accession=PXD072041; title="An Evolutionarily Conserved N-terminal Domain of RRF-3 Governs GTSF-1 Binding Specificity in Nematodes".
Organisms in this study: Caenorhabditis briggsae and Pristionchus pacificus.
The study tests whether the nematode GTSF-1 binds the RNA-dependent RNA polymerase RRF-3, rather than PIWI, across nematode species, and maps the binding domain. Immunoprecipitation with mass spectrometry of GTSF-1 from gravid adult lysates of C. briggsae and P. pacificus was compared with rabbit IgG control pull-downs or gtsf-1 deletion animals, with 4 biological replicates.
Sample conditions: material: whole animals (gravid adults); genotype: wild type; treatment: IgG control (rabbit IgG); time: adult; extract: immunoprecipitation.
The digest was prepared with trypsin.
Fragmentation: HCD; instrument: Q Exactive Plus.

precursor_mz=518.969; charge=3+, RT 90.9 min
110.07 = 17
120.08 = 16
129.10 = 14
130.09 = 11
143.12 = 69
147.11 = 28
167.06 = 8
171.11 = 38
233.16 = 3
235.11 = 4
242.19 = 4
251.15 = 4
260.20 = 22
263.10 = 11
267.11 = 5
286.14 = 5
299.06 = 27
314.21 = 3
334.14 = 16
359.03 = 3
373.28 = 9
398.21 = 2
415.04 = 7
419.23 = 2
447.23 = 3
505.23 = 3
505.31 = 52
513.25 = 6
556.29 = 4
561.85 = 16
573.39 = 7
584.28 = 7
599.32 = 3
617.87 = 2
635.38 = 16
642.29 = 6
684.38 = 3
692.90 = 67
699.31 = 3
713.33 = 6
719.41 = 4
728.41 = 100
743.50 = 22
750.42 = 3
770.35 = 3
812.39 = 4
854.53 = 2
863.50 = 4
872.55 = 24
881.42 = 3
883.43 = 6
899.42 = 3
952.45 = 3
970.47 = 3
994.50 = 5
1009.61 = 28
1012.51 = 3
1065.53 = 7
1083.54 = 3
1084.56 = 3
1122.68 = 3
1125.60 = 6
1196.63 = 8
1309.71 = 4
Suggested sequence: VADFIHEGISILLK [confident]
Calculated mass: 1553.8817 Da | Intensity explained: 80% | Bonds covered: 11 of 13 | Protein's organism: Pristionchus pacificus
Ions assigned:
110.07 = 17 "immonium H"
120.08 = 16 "immonium F"
129.10 = 14 "y1-H2O"
130.09 = 11 "y1-NH3"
143.12 = 69 "a2"
147.11 = 28 "y1"
167.06 = 8 "?"
171.11 = 38 "b2"
233.16 = 3 "?"
235.11 = 4 "internal DF-CO"
242.19 = 4 "y2-H2O"
251.15 = 4 "internal IH"
260.20 = 22 "y2"
263.10 = 11 "internal DF"
267.11 = 5 "internal HE"
286.14 = 5 "b3"
299.06 = 27 "?"
314.21 = 3 "internal ISI"
334.14 = 16 "internal ADF"
359.03 = 3 "?"
373.28 = 9 "y3"
398.21 = 2 "?"
415.04 = 7 "?"
419.23 = 2 "?"
447.23 = 3 "internal ADFI"
505.23 = 3 "?"
505.31 = 52 "y9(2+)"
513.25 = 6 "internal DFIH"
556.29 = 4 "?"
561.85 = 16 "y10(2+)"
573.39 = 7 "y5"
584.28 = 7 "?"
599.32 = 3 "?"
617.87 = 2 "?"
635.38 = 16 "y11(2+)"
642.29 = 6 "?"
684.38 = 3 "y12-NH3(2+)"
692.90 = 67 "y12(2+)"
699.31 = 3 "?"
713.33 = 6 "?"
719.41 = 4 "y13-H2O(2+)"
728.41 = 100 "y13(2+)"
743.50 = 22 "y7"
750.42 = 3 "?"
770.35 = 3 "?"
812.39 = 4 "b7"
854.53 = 2 "y8-H2O"
863.50 = 4 "?"
872.55 = 24 "y8"
881.42 = 3 "?"
883.43 = 6 "?"
899.42 = 3 "?"
952.45 = 3 "?"
970.47 = 3 "?"
994.50 = 5 "?"
1009.61 = 28 "y9"
1012.51 = 3 "?"
1065.53 = 7 "?"
1083.54 = 3 "?"
1084.56 = 3 "?"
1122.68 = 3 "y10"
1125.60 = 6 "?"
1196.63 = 8 "?"
1309.71 = 4 "?"